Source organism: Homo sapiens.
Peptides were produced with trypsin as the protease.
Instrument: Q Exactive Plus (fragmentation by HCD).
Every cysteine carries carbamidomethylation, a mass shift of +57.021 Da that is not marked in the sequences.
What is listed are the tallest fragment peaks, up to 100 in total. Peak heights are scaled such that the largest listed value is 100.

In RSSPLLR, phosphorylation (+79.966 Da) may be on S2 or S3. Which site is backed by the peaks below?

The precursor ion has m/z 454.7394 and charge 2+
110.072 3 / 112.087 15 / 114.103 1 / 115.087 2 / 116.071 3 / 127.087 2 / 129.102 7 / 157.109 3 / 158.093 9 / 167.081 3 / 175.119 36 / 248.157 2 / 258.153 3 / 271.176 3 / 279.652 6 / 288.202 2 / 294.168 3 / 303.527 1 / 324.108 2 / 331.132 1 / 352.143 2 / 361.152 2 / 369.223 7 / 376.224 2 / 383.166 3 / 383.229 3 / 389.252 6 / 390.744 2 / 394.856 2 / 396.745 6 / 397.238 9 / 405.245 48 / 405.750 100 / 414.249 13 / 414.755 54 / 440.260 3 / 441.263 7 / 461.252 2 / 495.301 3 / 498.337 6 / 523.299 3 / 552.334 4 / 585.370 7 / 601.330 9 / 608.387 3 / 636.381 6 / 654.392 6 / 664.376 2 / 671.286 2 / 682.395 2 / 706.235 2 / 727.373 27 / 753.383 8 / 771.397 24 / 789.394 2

A fit to b2 at 324.108 and y5 at 585.370 is obtained with S2 and not with S3. Site assignment: S2 (RS[+79.9663]SPLLR).

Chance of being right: 98%
Explained peaks: 175.119 [y1 +R]; 288.202 [y2 +L]; 498.337 [y4 +PL]; 585.370 [y5 +S]; 324.108 [b2 +RS[+79.9663]]; 157.109 [y1-H2O]; 158.093 [y1-NH3]; 271.176 [y2-NH3]; 654.392 [y6-H3PO4]; 523.299 [b5-H3PO4]; 636.381 [b6-H3PO4]; 405.750 [precursor-H3PO4²⁺]; 112.087 [immonium R-NH3]